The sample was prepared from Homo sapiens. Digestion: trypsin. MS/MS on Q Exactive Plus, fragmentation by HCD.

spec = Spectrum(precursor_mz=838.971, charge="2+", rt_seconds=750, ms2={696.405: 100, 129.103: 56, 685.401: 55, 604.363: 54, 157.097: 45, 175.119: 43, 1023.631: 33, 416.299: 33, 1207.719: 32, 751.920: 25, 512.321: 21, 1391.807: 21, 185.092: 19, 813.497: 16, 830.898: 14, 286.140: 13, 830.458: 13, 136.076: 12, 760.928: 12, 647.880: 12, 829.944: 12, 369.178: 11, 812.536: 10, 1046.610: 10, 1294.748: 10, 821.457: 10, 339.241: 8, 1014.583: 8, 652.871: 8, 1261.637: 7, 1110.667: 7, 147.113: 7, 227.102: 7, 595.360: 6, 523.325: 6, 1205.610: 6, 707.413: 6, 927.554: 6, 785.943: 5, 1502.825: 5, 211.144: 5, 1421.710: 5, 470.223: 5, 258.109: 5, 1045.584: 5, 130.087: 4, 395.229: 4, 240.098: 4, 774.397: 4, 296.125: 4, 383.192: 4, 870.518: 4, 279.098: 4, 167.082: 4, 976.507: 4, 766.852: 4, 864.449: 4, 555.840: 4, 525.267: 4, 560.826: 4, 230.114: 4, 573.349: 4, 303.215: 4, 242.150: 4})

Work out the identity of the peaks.
y1 = 175.12 | y2 = 303.22 | y3 = 416.30 | y6 = 685.40 | y7 = 813.50 | y9 = 1023.63 | y9^2 = 512.32 | y10 = 1110.67 | y10^2 = 555.84 | y11 = 1207.72 | y11^2 = 604.36 | y12 = 1294.75 | y12^2 = 647.88 | y13 = 1391.81 | y13^2 = 696.41 | y14^2 = 760.93 | b2 = 157.10 | b3 = 286.14 | b4 = 383.19 | b5 = 470.22 | b9 = 864.45 | b13 = 1261.64 | b15 = 1502.83 | b15^2 = 751.92 | y11-18^2 = 595.36 | a2 = 129.10 | precursor-17^2 = 830.46 | internal-PS-18 = 167.08 | internal-PS = 185.09 | internal-PI = 211.14 | internal-EP = 227.10 | internal-PIK = 339.24 | internal-PSPS = 369.18 | internal-PSPI = 395.23 | internal-PSPIK = 523.33

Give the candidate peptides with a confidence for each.
GVEPSPSPIKPGDIKR (99%)

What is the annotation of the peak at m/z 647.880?
The m/z 647.880 peak is y12^2, meaning the last 12 residues (SPSPIKPGDIKR), charge 2+.

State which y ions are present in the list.
y1, y2, y3, y6, y7, y9, y10, y11, y12, y13 and y14.

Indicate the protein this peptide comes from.
Ubiquitin recognition factor in ER-associated degradation protein 1 (UFD1, Q92890), residues 241 to 256.